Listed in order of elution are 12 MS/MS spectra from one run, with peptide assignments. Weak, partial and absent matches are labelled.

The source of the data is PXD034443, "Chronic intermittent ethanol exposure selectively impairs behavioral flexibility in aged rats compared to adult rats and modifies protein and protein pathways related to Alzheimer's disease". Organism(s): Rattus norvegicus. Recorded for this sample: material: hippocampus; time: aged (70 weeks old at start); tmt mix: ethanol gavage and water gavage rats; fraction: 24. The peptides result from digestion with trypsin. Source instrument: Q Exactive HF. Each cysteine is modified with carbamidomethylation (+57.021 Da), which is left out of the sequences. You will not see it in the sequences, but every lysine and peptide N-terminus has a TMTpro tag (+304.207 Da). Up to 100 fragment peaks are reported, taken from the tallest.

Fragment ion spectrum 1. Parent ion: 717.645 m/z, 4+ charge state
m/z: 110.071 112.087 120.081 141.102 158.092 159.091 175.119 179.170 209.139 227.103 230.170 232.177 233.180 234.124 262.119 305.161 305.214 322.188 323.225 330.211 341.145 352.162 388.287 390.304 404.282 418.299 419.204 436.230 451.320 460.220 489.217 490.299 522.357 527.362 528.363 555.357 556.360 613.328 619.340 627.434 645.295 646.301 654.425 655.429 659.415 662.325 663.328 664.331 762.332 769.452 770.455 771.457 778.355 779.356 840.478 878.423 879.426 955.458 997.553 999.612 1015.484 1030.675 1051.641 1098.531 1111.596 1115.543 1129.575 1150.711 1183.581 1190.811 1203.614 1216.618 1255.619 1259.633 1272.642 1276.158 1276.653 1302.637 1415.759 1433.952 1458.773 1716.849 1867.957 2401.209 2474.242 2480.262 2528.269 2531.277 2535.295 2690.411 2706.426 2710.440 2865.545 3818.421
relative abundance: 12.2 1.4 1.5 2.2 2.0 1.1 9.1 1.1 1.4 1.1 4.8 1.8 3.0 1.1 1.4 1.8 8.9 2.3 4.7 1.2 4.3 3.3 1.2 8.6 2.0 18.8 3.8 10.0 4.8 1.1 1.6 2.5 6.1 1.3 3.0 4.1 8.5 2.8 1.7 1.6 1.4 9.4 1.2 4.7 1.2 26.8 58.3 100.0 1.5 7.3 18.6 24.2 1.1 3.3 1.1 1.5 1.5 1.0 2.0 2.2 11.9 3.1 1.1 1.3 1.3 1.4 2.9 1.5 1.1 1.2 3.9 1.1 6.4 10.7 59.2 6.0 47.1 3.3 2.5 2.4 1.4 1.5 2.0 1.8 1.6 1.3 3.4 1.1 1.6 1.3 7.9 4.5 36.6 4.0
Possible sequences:
1. FKDSEENEEVKETTLR isolated at M+1, probability 90%
Backbone bonds with an ion: 7 of 15; Observed mass: 2866.551 Da (M+1 peak); Order not fixed by the main ion series: F1-D3, S4-N7, T13-L15
Matched peaks: 175.119 (y1 +R), 490.299 (y4 +TTL), 619.340 (y5 +E), 1051.641 (y6 +K), 1150.711 (y7 +V), 1867.957 (y13), 999.612 (b3 +FKD), 1458.773 (b7), 1716.849 (b9 +EE), 158.092 (y1-NH3), 112.087 (imm R-NH3), 120.081 (imm F), 305.214 (intact tag)

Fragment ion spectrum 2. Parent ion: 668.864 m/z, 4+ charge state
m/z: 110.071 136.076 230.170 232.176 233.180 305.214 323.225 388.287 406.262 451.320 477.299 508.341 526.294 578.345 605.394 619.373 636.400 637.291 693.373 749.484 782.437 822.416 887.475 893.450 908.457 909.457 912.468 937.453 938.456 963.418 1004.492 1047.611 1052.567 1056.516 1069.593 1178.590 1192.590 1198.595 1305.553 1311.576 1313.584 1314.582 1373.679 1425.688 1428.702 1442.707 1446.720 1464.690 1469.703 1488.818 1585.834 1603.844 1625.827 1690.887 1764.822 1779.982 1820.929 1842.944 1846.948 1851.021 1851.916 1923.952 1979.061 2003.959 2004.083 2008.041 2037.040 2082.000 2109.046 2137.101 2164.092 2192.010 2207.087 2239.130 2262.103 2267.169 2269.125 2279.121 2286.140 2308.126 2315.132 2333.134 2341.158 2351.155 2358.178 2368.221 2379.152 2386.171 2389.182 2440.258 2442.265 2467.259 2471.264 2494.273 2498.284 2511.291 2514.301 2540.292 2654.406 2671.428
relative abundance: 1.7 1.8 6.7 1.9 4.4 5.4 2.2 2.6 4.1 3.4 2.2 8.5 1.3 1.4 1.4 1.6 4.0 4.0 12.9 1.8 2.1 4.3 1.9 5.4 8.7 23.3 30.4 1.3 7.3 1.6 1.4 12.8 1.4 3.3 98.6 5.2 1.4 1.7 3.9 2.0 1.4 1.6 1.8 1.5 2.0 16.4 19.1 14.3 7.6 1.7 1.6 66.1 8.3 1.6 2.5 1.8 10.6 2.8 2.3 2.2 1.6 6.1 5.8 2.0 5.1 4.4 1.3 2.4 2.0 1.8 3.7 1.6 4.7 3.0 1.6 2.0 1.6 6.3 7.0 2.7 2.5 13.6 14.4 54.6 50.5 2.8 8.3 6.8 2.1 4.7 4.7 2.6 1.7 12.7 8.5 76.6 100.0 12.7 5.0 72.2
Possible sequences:
1. TATDEAYKDPSNLQGK and a sodium ion in place of a proton (+21.982 Da), position not fixed by the fragments, probability 40%
Observed mass: 2671.427 Da
Matched peaks: 451.320 (y1 +K), 508.341 (y2 +G), 636.400 (y3 +Q), 749.484 (y4 +L), 1047.611 (y7 +PSN), 1779.982 (y10 +YKD(+21.98)), 1851.021 (y11 +A), 2267.169 (y15), 406.262 (b1 +T), 477.299 (b2 +A), 578.345 (b3 +T), 693.373 (b4 +D), 822.416 (b5 +E), 893.450 (b6 +A), 1056.516 (b7 +Y), 1488.818 (b8 +K), 1625.827 (b9 +D(+21.98)), 1923.952 (b12 +PSN), 2037.040 (b13 +L), 619.373 (y3-NH3), 136.076 (imm Y), 305.214 (intact tag)

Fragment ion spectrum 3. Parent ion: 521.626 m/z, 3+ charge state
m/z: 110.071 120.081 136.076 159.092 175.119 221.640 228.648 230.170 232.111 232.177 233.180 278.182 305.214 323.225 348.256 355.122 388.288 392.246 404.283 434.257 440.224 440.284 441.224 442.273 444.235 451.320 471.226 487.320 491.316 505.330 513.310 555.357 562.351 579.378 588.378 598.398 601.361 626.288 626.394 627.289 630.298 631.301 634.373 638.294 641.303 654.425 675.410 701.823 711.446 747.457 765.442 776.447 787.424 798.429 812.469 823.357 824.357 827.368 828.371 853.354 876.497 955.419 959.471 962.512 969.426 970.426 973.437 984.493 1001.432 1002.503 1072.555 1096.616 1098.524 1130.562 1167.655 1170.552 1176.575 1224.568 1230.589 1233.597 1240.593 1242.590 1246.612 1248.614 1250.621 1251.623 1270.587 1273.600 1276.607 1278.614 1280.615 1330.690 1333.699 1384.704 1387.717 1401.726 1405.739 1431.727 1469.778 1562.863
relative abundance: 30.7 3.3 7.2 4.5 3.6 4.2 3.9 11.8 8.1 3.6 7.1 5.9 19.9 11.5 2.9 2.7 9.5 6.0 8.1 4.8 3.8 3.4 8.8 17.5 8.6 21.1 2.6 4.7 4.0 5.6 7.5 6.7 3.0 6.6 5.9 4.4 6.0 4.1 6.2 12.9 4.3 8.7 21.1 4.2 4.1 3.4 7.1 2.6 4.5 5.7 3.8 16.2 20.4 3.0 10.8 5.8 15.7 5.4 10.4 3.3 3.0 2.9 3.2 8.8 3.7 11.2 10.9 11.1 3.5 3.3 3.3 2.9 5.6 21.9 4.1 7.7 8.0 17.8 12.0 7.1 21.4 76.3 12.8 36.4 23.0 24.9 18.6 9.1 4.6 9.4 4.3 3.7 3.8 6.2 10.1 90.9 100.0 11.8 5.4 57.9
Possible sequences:
1. SVLGDADQK with a sodium ion in place of a proton (+21.982 Da); the site is not settled, probability 40%
Observed mass: 1561.856 Da
Matched peaks: 451.320 (y1 +K), 579.378 (y2 +Q), 787.424 (y4 +AD(+21.98)), 959.471 (y6 +GD), 1072.555 (y7 +L), 392.246 (b1 +S), 491.316 (b2 +V), 776.447 (b5 +LGD), 984.493 (b7 +AD(+21.98)), 562.351 (y2-NH3), 1562.863 (precursor), 305.214 (intact tag)

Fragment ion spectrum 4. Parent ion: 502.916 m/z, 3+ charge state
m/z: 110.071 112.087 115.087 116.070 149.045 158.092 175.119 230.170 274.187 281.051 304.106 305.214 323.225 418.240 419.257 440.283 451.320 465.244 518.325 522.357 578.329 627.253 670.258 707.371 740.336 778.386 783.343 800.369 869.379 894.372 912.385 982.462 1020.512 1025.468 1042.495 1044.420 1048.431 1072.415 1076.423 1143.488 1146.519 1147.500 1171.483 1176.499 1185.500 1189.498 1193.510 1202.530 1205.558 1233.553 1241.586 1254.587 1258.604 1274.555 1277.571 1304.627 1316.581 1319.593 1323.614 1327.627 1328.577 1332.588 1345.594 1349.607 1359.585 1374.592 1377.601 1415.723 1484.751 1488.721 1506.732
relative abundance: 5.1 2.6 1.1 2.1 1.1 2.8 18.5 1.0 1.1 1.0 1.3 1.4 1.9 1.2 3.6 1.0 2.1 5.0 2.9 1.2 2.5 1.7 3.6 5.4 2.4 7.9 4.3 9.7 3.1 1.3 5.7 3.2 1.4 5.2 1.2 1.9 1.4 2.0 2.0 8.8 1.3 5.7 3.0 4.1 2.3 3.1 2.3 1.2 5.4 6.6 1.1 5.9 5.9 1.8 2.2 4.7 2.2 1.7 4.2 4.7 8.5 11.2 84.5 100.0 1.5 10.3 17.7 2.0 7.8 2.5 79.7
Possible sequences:
1. CIELSCGSVR + a sodium ion in place of a proton (+21.982 Da) (site open), probability 40%
Observed mass: 1505.726 Da
Matched peaks: 175.119 (y1 +R), 274.187 (y2 +V), 418.240 (y4 +GS), 778.386 (y7 +LSC), 1042.495 (y9 +IE(+21.98)), 465.244 (b1 +C), 578.329 (b2 +I), 1146.519 (b7), 1233.553 (b8 +S), 158.092 (y1-NH3), 912.385 (y8-NH3), 1025.468 (y9-NH3), 1205.558 (a8), 1506.732 (precursor), 112.087 (imm R-NH3), 305.214 (intact tag)

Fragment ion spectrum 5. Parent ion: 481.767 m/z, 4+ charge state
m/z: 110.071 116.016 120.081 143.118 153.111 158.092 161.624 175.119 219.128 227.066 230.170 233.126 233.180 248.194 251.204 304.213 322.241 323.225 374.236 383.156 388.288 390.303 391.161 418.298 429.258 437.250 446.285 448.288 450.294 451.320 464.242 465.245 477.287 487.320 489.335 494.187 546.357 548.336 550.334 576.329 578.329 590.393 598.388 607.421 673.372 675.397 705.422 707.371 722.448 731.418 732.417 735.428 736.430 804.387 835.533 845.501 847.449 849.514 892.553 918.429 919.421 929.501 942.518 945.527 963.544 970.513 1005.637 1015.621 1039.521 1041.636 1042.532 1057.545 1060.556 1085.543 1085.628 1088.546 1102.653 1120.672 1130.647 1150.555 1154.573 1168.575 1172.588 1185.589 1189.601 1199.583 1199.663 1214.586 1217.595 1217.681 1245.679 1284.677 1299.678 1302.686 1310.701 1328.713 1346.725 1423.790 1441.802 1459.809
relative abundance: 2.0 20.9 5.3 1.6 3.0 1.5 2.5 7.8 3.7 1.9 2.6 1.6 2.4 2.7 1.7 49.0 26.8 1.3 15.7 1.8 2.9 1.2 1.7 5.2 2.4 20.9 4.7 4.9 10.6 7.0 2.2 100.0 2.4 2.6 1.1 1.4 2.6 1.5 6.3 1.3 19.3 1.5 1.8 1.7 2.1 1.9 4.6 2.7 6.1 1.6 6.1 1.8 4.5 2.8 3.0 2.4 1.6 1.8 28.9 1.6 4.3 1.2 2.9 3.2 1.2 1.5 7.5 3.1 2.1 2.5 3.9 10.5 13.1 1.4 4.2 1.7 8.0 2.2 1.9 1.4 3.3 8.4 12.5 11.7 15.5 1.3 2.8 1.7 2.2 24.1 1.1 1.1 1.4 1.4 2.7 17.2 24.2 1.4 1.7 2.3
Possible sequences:
1. CLEDN(-17.03)LGIDKR, probability 75%
Observed mass: 1923.039 Da
Matched peaks: 175.119 (y1 +R), 607.421 (y2 +K), 304.213 (y2 2+), 722.448 (y3 +D), 835.533 (y4 +I), 892.553 (y5 +G), 1005.637 (y6 +L), 1102.653 (y7 +N(-17.03)), 1217.681 (y8 +D), 1346.725 (y9 +E), 1459.809 (y10 +L), 465.245 (b1 +C), 578.329 (b2 +L), 707.371 (b3 +E), 919.421 (b5 +DN(-17.03)), 158.092 (y1-NH3), 590.393 (y2-NH3), 705.422 (y3-NH3), 1085.628 (y7-NH3), 1199.663 (y8-H2O), 1328.713 (y9-H2O), 1441.802 (y10-H2O), 804.387 (b4-H2O), 437.250 (a1), 550.334 (a2), 383.156 (int DN(-17.03)LG), 548.336 (int DK)

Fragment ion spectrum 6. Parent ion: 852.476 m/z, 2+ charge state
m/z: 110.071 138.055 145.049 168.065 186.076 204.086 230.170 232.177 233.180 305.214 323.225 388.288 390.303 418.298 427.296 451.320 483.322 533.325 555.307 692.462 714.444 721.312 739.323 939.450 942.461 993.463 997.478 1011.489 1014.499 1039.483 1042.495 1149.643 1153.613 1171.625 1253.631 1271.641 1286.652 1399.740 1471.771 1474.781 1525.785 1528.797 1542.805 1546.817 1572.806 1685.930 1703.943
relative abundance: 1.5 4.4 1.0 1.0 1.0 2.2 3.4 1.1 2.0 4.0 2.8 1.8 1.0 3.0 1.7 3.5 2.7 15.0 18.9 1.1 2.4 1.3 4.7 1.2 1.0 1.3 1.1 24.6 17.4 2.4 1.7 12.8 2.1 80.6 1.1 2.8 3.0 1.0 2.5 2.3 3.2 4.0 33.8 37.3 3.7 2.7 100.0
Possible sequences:
1. LDPGSSELQK, carrying a sodium ion in place of a proton (+21.982 Da) at an undetermined site, probability 40%
Observed mass: 1702.937 Da
Matched peaks: 451.320 (y1 +K), 692.462 (y3 +LQ), 1171.625 (y8), 1286.652 (y9 +D), 418.298 (b1 +L), 533.325 (b2 +D), 1253.631 (b9), 1153.613 (y8-H2O), 390.303 (a1), 1703.943 (precursor), 305.214 (intact tag)

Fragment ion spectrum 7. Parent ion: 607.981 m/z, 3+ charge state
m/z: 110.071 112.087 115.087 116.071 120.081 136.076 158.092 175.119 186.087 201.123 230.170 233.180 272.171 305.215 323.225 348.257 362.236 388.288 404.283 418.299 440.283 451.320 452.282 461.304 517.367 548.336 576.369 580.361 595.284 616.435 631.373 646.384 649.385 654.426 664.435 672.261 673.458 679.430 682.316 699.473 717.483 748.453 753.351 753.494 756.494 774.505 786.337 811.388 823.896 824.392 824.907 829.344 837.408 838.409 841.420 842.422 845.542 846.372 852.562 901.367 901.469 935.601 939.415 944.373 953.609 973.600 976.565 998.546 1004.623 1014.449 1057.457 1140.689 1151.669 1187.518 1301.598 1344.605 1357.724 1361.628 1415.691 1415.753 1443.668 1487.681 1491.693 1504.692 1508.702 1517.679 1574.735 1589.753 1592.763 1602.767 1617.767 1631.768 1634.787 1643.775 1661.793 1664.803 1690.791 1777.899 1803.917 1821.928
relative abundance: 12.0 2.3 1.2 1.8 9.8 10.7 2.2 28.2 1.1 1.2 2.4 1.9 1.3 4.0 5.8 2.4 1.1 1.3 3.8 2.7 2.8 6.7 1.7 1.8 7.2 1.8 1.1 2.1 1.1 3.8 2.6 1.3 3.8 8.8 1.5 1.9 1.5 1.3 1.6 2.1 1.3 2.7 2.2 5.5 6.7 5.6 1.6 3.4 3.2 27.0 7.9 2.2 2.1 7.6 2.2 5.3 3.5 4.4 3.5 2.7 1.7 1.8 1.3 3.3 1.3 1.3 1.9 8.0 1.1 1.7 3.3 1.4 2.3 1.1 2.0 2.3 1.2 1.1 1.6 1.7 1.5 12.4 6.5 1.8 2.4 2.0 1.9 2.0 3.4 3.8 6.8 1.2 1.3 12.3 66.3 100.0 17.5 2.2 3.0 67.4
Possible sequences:
1. GVSTVIDAASGTFDR + a sodium ion in place of a proton (+21.982 Da) (site open), probability 90%
Observed mass: 1820.921 Da
Matched peaks: 175.119 (y1 +R), 595.284 (y5), 682.316 (y6 +S), 753.351 (y7 +A), 824.392 (y8 +A), 1361.628 (y13), 362.236 (b1 +G), 461.304 (b2 +V), 548.336 (b3 +S), 649.385 (b4 +T), 748.453 (b5 +V), 998.546 (b7 +ID(+21.98)), 158.092 (y1-NH3), 944.373 (y9-NH3), 1057.457 (y10-NH3), 1344.605 (y13-NH3), 1443.668 (y14-NH3), 631.373 (b4-H2O), 1821.928 (precursor), 112.087 (imm R-NH3), 120.081 (imm F), 305.215 (intact tag)

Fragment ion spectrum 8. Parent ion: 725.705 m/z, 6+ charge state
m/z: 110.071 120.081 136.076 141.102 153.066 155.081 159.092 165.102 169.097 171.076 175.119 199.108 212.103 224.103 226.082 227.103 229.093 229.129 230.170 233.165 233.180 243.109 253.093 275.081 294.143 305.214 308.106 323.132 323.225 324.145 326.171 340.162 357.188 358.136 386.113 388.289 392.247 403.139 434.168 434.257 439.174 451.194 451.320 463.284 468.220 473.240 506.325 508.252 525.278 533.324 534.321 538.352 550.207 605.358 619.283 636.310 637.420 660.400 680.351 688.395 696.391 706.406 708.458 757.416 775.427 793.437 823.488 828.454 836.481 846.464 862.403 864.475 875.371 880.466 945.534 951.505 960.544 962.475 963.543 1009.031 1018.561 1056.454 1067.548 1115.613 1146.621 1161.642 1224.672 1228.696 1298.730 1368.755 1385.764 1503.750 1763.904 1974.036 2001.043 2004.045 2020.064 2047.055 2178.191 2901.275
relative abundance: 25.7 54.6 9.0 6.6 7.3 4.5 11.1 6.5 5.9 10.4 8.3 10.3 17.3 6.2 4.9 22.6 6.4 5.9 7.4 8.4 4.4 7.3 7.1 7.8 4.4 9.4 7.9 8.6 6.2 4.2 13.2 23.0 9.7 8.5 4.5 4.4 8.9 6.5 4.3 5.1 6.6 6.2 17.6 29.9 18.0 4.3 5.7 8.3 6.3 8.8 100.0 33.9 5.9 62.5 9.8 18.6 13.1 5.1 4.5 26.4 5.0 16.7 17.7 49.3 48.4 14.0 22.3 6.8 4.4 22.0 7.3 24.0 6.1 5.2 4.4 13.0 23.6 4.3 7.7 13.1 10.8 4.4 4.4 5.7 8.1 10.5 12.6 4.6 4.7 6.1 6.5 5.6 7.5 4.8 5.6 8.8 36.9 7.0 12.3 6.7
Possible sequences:
1. SAAATSAVPAPNQQPEVFCNQIFINNEWHDAVSK, probability 99%
Backbone bonds with an ion: 18 of 33; Observed mass: 4348.186 Da; Order not fixed by the main ion series: P9-P11, N12-I22, F23-I24, N25-E27
Matched peaks: 451.320 (y1 +K), 538.352 (y2 +S), 637.420 (y3 +V), 708.458 (y4 +A), 823.488 (y5 +D), 960.544 (y6 +H), 1146.621 (y7 +W), 1503.750 (y10 +NNE), 1763.904 (y12 +FI), 392.247 (b1 +S), 463.284 (b2 +A), 534.321 (b3 +A), 605.358 (b4 +A), 706.406 (b5 +T), 793.437 (b6 +S), 864.475 (b7 +A), 963.543 (b8 +V), 1228.696 (b11 +PAP), 688.395 (b5-H2O), 775.427 (b6-H2O), 846.464 (b7-H2O), 945.534 (b8-H2O), 506.325 (a3), 836.481 (a7), 141.102 (int PA-CO), 169.097 (int PA), 199.108 (int PE-CO), 212.103 (int PN), 227.103 (int PE), 229.093 (int NN), 243.109 (int NQ), 253.093 (int HD), 275.081 (int CN), 308.106 (int FC), 324.145 (int WH), 326.171 (int PEV), 340.162 (int PNQ), 358.136 (int NNE), 403.139 (int CNQ), 439.174 (int WHD), 468.220 (int PNQQ), 473.240 (int PEVF), 508.252 (int PAPNQ), 550.207 (int FCNQ), 636.310 (int PAPNQQ), 110.071 (imm H), 120.081 (imm F), 159.092 (imm W), 305.214 (intact tag)

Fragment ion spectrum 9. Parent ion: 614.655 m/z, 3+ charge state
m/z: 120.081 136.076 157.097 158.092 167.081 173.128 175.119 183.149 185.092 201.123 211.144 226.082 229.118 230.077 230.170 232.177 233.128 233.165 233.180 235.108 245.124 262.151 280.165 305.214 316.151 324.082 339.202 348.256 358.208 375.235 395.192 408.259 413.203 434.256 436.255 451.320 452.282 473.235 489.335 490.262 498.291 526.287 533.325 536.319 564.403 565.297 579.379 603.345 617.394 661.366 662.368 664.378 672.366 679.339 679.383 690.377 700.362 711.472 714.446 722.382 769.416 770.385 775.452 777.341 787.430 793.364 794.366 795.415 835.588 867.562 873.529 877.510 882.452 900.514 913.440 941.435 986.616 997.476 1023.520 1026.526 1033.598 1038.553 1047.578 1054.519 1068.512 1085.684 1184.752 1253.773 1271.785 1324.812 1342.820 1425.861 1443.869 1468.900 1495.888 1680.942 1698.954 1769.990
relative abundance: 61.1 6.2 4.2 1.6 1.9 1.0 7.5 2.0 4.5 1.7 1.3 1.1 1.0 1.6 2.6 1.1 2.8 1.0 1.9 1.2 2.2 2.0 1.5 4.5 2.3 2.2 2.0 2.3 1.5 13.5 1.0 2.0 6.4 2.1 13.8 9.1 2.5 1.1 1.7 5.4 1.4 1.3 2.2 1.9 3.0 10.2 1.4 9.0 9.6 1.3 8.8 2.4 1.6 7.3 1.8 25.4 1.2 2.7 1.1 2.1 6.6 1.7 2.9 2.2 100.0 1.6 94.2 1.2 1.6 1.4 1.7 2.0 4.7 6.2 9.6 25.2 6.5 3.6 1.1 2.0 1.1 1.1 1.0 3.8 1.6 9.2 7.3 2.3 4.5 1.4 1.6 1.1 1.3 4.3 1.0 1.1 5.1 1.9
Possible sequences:
1. MENDFLPSLDLSR isolated at M+1, probability 99%
Backbone bonds with an ion: 12 of 12; Observed mass: 1840.943 Da (M+1 peak); Order not fixed by the main ion series: none
Matched peaks: 175.119 (y1 +R), 262.151 (y2 +S), 375.235 (y3 +L), 490.262 (y4 +D), 603.345 (y5 +L), 690.377 (y6 +S), 787.430 (y7 +P), 900.514 (y8 +L), 1047.578 (y9 +F), 436.255 (b1 +M), 565.297 (b2 +E), 679.339 (b3 +N), 794.366 (b4 +D), 941.435 (b5 +F), 1054.519 (b6 +L), 158.092 (y1-NH3), 245.124 (y2-NH3), 358.208 (y3-NH3), 473.235 (y4-NH3), 672.366 (y6-H2O), 769.416 (y7-H2O), 777.341 (b4-NH3), 408.259 (a1), 913.440 (a5), 1026.526 (a6), 157.097 (int PS-CO), 167.081 (int PS-H2O), 173.128 (int SL-CO), 183.149 (int LP-CO), 185.092 (int PS), 201.123 (int SL), 211.144 (int LP), 229.118 (int LD), 230.077 (int ND), 316.151 (int SLD), 413.203 (int PSLD), 526.287 (int PSLDL), 120.081 (imm F), 305.214 (intact tag)

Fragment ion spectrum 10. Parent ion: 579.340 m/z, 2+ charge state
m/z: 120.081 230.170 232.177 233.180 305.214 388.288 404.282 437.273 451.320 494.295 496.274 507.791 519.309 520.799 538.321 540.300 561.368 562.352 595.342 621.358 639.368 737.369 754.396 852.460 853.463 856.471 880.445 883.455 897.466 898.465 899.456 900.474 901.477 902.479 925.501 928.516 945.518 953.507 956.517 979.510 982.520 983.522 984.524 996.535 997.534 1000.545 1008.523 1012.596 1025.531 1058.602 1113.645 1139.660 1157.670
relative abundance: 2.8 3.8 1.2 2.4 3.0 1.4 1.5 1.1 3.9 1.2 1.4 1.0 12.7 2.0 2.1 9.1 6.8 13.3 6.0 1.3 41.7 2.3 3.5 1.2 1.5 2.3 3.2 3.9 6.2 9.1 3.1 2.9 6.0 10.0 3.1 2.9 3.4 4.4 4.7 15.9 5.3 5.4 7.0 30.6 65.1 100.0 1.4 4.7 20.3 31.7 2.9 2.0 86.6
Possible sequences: unknown
Observed mass: 1156.665 Da

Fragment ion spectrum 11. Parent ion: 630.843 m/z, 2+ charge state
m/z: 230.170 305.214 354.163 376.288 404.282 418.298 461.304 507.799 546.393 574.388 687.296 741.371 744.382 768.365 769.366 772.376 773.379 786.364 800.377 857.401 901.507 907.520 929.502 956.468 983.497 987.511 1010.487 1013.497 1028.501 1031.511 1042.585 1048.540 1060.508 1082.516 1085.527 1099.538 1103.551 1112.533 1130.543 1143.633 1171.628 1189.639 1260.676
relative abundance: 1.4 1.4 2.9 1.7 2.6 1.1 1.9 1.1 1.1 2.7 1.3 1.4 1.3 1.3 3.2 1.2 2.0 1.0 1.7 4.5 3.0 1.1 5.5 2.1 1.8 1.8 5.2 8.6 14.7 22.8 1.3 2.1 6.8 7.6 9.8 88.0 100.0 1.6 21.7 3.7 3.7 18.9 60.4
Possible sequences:
1. VGLGFELEA with a sodium ion in place of a proton (+21.982 Da); the site is not settled, probability 40%
Observed mass: 1259.671 Da
Matched peaks: 354.163 (y3 +LE(+21.98)A), 687.296 (y6 +GFE), 800.377 (y7 +L), 857.401 (y8 +G), 404.282 (b1 +V), 461.304 (b2 +G), 574.388 (b3 +L), 907.520 (b6 +GFE), 1171.628 (b8 +LE(+21.98)), 376.288 (a1), 546.393 (a3), 1143.633 (a8), 1260.676 (precursor), 305.214 (intact tag)

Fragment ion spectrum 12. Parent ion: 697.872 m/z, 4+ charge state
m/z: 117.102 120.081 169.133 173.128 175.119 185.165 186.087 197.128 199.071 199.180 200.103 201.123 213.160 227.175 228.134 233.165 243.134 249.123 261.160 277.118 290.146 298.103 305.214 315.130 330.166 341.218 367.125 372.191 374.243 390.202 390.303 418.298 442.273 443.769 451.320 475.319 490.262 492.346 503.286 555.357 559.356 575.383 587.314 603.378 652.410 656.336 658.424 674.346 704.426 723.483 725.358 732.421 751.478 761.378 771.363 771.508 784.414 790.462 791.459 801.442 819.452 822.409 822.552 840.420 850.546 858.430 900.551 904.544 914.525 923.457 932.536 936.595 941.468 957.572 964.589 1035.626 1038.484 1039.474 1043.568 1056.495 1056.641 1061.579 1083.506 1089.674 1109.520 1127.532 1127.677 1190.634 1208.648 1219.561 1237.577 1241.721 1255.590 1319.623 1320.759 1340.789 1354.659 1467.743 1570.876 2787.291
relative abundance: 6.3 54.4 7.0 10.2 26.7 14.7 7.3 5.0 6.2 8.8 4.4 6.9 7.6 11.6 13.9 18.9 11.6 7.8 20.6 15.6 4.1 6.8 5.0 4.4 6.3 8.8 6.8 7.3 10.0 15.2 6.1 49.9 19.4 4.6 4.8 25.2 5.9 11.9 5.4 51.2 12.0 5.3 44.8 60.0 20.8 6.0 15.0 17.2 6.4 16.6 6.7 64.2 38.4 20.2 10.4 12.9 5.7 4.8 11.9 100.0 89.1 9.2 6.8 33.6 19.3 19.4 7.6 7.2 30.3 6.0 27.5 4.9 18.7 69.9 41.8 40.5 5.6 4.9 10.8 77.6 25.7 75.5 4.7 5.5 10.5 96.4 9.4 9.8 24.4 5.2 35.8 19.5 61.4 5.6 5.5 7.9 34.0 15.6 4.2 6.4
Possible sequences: unassigned
Observed mass: 2787.459 Da